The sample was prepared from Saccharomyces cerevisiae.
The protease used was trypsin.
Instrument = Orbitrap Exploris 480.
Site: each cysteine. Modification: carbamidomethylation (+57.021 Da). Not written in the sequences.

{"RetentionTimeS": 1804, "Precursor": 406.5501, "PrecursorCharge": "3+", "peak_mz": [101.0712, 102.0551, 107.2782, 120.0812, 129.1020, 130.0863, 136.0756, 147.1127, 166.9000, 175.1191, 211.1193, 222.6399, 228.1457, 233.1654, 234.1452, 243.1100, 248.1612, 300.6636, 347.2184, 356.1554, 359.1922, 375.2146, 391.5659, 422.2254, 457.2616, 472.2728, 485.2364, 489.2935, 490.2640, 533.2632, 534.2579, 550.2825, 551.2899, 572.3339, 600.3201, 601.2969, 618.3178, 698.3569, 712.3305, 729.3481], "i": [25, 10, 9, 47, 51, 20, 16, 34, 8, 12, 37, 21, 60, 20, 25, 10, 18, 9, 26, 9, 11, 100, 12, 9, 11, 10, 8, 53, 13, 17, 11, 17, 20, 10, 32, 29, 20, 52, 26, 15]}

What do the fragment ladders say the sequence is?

The 3+ precursor at m/z 406.5501 corresponds to a neutral mass of 1216.628 Da.

y series | from C-terminus | start H2O + H+ (19.018):
y1 147.1127: +128.0949 = K
y2 248.1612: +101.0485 = T
y4 490.2640: +242.1028 = tentatively N + Q, order unknown
y5 618.3178: +128.0538 = Q
Last y ion to MH+: 599.32 = an unread stretch

b series, reading in from the N-terminus, initial value a proton (1.007):
b2 228.1457: +227.1384 = tentatively A + R, or L/I + N, or Q + V, order unknown
b3 375.2146: +147.0689 = F
b4 472.2728: +97.0582 = P
b5 600.3201: +128.0473 = Q

That gives [gap 227.1384]FPQQ[gap 242.1028]TK; these steps do not settle the rest.

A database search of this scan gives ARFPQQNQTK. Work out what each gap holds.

227.1384 Da is AR, whose residues add up to 227.138.
242.1028 Da is NQ, whose residues add up to 242.102.
The peptide's calculated mass is 1216.631 Da.

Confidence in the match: almost certain
Matched peaks: y(1) = 147.1127 | y(2) = 248.1612 | y(4) = 490.2640 | y(5) = 618.3178 | y(7)^2+ = 422.2254 | b(2) = 228.1457 | b(3) = 375.2146 | b(4) = 472.2728 | b(5) = 600.3201 | b(5)^2+ = 300.6636 | y(1)-H2O = 129.1020 | y(1)-NH3 = 130.0863 | y(3)-NH3 = 359.1922 | y(5)-NH3 = 601.2969 | y(6)-NH3 = 729.3481 | b(2)-NH3 = 211.1193 | a(3) = 347.2184 | a(5) = 572.3339 | int. QN = 243.1100 | imm Q = 101.0712 | imm F = 120.0812